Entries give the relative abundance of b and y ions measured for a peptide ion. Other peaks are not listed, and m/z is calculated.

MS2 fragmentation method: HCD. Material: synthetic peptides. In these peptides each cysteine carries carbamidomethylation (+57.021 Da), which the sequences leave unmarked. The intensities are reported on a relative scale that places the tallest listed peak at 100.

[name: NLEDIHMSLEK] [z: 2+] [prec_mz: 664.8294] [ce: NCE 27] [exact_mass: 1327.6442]
1) 147.113 (rel. 23) y1
2) 228.134 (rel. 64) b2
3) 276.155 (rel. 11) y2
4) 357.177 (rel. 19) b3
5) 372.689 (rel. 2) y6^2
6) 389.239 (rel. 5) y3
7) 429.231 (rel. 7) y7^2
8) 472.204 (rel. 23) b4
9) 476.271 (rel. 19) y4
10) 486.745 (rel. 6) y8^2
11) 551.266 (rel. 35) y9^2
12) 585.288 (rel. 5) b5
13) 607.312 (rel. 30) y5
14) 607.808 (rel. 38) y10^2
15) 722.347 (rel. 12) b6
16) 744.371 (rel. 56) y6
17) 853.387 (rel. 8) b7
18) 857.455 (rel. 26) y7
19) 940.419 (rel. 5) b8
20) 972.482 (rel. 52) y8
21) 1053.503 (rel. 6) b9
22) 1101.525 (rel. 100) y9
23) 1182.546 (rel. 14) b10
24) 1214.609 (rel. 3) y10

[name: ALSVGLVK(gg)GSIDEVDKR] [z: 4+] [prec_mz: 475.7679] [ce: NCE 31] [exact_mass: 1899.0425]
1) 152.111 (rel. 3) y2^2
2) 175.119 (rel. 8) y1
3) 185.128 (rel. 32) b2
4) 259.158 (rel. 3) y4^2
5) 272.160 (rel. 5) b3
6) 303.214 (rel. 43) y2
7) 323.680 (rel. 7) y5^2
8) 381.193 (rel. 6) y6^2
9) 418.241 (rel. 12) y3
10) 420.890 (rel. 6) y10^3
11) 428.250 (rel. 1) b5
12) 437.735 (rel. 6) y7^2
13) 453.912 (rel. 13) y11^3
14) 470.285 (rel. 1) b9^2
15) 481.251 (rel. 6) y8^2
16) 491.607 (rel. 10) y12^3
17) 509.762 (rel. 50) y9^2
18) 510.614 (rel. 14) y13^3
19) 517.309 (rel. 9) y4
20) 541.334 (rel. 2) b6
21) 543.637 (rel. 8) y14^3
22) 572.648 (rel. 5) y15^3
23) 610.342 (rel. 2) y16^3
24) 630.831 (rel. 71) y10^2
25) 646.352 (rel. 15) y5
26) 680.365 (rel. 55) y11^2
27) 736.907 (rel. 18) y12^2
28) 761.379 (rel. 28) y6
29) 765.418 (rel. 100) y13^2
30) 814.952 (rel. 5) y14^2
31) 858.468 (rel. 3) y15^2
32) 874.463 (rel. 6) y7
33) 961.495 (rel. 7) y8
34) 1018.516 (rel. 29) y9
35) 1260.654 (rel. 4) y10

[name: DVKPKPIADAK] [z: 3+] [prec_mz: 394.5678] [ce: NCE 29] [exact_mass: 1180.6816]
1) 147.113 (rel. 35) y1
2) 215.103 (rel. 12) b2
3) 218.150 (rel. 100) y2
4) 307.679 (rel. 26) y6^2
5) 333.177 (rel. 7) y3
6) 333.203 (rel. 4) b6^2
7) 371.727 (rel. 4) y7^2
8) 404.214 (rel. 38) y4
9) 420.253 (rel. 26) y8^2
10) 425.263 (rel. 5) b8^2
11) 440.250 (rel. 7) b4
12) 482.777 (rel. 10) b9^2
13) 484.300 (rel. 38) y9^2
14) 517.298 (rel. 22) y5
15) 518.295 (rel. 6) b10^2
16) 568.345 (rel. 8) b5
17) 614.351 (rel. 82) y6
18) 742.446 (rel. 7) y7
19) 839.499 (rel. 14) y8

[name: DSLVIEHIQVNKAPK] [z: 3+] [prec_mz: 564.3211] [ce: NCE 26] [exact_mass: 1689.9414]
1) 147.113 (rel. 1) y1
2) 203.066 (rel. 19) b2
3) 244.166 (rel. 10) y2
4) 315.203 (rel. 3) y3
5) 316.150 (rel. 22) b3
6) 415.219 (rel. 11) b4
7) 449.279 (rel. 1) y8^2
8) 517.809 (rel. 10) y9^2
9) 528.303 (rel. 1) b5
10) 557.341 (rel. 2) y5
11) 582.330 (rel. 21) y10^2
12) 638.872 (rel. 95) y11^2
13) 656.409 (rel. 2) y6
14) 688.406 (rel. 100) y12^2
15) 744.948 (rel. 35) y13^2
16) 784.468 (rel. 3) y7
17) 788.464 (rel. 1) y14^2
18) 897.552 (rel. 1) y8

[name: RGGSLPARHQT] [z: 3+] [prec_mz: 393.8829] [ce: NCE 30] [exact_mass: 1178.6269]
1) 120.066 (rel. 12) y1
2) 248.124 (rel. 4) y2
3) 271.151 (rel. 3) b3
4) 355.191 (rel. 22) y6^2
5) 358.183 (rel. 100) b4
6) 385.183 (rel. 2) y3
7) 398.233 (rel. 49) b8^2
8) 466.762 (rel. 54) b9^2
9) 471.267 (rel. 47) b5
10) 530.792 (rel. 8) b10^2
11) 541.284 (rel. 5) y4
12) 612.321 (rel. 14) y5
13) 639.357 (rel. 3) b7
14) 709.374 (rel. 51) y6
15) 795.458 (rel. 6) b8